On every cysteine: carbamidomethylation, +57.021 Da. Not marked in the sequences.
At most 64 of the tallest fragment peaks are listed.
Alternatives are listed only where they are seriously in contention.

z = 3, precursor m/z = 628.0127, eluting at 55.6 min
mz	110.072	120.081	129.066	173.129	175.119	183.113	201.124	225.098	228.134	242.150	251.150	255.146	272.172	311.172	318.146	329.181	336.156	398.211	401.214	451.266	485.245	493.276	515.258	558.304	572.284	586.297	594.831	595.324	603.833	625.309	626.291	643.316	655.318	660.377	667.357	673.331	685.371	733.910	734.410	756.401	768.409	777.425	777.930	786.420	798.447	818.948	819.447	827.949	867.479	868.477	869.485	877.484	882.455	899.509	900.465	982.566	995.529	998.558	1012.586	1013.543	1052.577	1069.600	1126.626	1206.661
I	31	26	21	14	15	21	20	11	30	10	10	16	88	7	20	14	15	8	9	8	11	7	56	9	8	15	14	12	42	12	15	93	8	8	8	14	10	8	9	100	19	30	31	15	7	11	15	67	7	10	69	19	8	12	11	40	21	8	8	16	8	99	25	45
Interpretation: GAVTSFLHSLIIQNEPR
Assignment confidence: 99%
Mods: none
Molecular formula: C84H136N24O25
Monoisotopic mass: 1881.0108 Da
Matched intensity: 88%
From protein: F-box only protein 4 (FBXO4, Q9UKT5)
Protein positions: 162-178
Taxon: Homo sapiens
Precursor neutral mass: 1881.016 Da
Stretches of unproven order: G1-A2
Peak annotations:
- y1, 175.119
- y2, 272.172
- y3, 401.214
- y4, 515.258
- y5, 643.316
- y6, 756.401
- y7, 869.485
- y8, 982.566
- y9, 1069.600
- y10, 1206.661
- y10++, 603.833
- y11++, 660.377
- y12++, 733.910
- y13++, 777.425
- y14++, 827.949
- y15++, 877.484
- b2, 129.066
- b3, 228.134
- b4, 329.181
- b9, 900.465
- b10, 1013.543
- b11, 1126.626
- y2-NH3, 255.146
- y5-H2O, 625.309
- y5-NH3, 626.291
- y9-NH3, 1052.577
- y10-H2O++, 594.831
- y10-NH3++, 595.324
- y14-H2O++, 818.948
- y15-H2O++, 868.477
- b4-H2O, 311.172
- b9-H2O, 882.455
- b10-H2O, 995.529
- int(VT-CO), 173.129
- int(VT-H2O), 183.113
- int(VT), 201.124
- int(HS), 225.098
- int(IQ), 242.150
- int(LH), 251.150
- int(TSF-H2O), 318.146
- int(TSF), 336.156
- int(LHSL), 451.266
- Imm-H, 110.072
- Imm-F, 120.081
- y12++ isotope, 734.410
- y13++ isotope, 777.930
- y14-H2O++ isotope, 819.447

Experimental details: The analysed material came from Homo sapiens. Fragment ions were generated by HCD.